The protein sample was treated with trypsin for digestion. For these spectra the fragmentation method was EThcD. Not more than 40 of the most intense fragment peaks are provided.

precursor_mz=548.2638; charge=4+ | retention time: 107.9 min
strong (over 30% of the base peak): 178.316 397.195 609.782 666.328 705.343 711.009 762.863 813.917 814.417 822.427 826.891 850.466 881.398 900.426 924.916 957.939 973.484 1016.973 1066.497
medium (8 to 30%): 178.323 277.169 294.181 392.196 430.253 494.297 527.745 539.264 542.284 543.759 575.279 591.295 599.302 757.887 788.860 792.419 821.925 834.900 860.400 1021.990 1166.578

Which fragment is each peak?
277.169 [c2], 392.196 [c3], 430.253 [z4], 539.264 [c4], 543.759 [precursor-H2O++++], 591.295 [z10++], 599.302 [y10++], 609.782 [c10++], 666.328 [c11++], 705.343 [z12++], 762.863 [z13++], 826.891 [z14++], 834.900 [y14++], 860.400 [z7], 881.398 [c14++], 900.426 [z15++], 924.916 [c15++], 957.939 [z16++], 973.484 [z8], 1016.973 [c17++], 1021.990 [z17++]

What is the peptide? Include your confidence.
MKDFQDIDAHLEDWSALR
Certainty: 99%

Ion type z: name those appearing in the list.
z4, z7, z8, z10, z12, z13, z14, z15, z16 and z17.